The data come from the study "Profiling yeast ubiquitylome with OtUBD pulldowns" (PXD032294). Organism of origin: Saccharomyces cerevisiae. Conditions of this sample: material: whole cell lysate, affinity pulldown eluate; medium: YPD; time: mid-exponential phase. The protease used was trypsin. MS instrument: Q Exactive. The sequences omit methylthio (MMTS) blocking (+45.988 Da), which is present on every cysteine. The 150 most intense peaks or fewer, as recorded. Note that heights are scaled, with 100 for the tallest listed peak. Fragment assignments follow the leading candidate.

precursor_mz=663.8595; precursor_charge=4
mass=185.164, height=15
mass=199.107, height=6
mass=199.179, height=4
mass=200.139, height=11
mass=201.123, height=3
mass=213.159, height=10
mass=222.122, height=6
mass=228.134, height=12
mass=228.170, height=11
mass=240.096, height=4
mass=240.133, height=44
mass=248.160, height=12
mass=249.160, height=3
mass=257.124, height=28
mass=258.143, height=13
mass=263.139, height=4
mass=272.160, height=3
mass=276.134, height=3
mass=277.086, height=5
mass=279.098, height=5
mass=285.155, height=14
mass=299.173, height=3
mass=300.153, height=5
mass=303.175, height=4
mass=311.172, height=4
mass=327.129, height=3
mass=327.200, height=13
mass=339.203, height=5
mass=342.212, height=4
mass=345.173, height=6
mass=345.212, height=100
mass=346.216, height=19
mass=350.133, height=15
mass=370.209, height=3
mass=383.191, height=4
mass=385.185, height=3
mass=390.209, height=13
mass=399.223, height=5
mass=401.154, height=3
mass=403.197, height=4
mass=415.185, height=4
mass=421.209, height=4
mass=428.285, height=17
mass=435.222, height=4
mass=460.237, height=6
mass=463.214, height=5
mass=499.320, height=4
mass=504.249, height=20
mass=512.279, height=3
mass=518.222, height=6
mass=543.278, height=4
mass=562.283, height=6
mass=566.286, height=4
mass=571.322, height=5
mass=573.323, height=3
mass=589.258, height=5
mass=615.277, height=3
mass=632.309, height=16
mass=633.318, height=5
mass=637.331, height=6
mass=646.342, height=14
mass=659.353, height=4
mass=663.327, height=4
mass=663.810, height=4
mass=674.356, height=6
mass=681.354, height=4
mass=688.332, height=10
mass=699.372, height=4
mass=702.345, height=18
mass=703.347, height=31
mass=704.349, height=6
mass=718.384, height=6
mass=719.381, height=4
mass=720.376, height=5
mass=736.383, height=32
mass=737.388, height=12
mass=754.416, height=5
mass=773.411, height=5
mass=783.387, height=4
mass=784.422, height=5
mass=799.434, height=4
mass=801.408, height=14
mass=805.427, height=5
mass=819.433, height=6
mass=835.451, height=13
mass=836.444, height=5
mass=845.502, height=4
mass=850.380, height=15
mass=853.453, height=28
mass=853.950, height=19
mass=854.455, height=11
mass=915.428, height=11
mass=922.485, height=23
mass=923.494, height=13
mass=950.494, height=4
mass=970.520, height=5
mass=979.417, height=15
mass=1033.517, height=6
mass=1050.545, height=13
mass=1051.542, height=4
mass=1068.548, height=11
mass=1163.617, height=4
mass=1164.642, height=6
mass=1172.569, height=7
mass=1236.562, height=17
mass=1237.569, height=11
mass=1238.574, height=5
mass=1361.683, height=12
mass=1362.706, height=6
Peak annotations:
int. IV-CO: 185.164
int. PT: 199.107
int. IV: 213.159
int. VK: 228.170
b2-H2O+: 240.133
y2+: 248.160
b2+: 258.143
int. VY: 263.139
int. YD: 279.098
int. DAI: 300.153
y3-H2O+: 327.200
int. TDK: 345.173
y3+: 345.212
y3+ M+1: 346.216
int. YDA: 350.133
int. DAIV: 399.223
b3-H2O+: 403.197
b3+: 421.209
y4+: 460.237
int. YDAI: 463.214
b4-H2O+: 518.222
int. PTTDK: 543.278
y5+: 573.323
b5-H2O+: 589.258
parent-H2O++++: 659.353
b12++: 681.354
b6-H2O+: 702.345
y6-H2O+: 718.384
y6+: 736.383
y6+ M+1: 737.388
y13++: 754.416
b7-H2O+: 801.408
b7+: 819.433
y7+: 835.451
y15++: 853.453
y15++ M+1: 853.950
y15++ M+2: 854.455
y8+: 922.485
y8+ M+1: 923.494
b17-NH3++: 950.494
y9-NH3+: 1033.517
y9+: 1050.545
y9+ M+1: 1051.542
y10+: 1163.617
b12+: 1361.683
Ranked matches:
- EKYDAIVKPTTDKLQSVYIDPTK: almost certain, 99%
Modified residues: none; Molecular formula: C120H194N28O39; Calculated mass: 2651.4058 Da; Matched intensity: 54%; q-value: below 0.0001; Protein's organism: Saccharomyces cerevisiae; Measured neutral mass: 2651.409 Da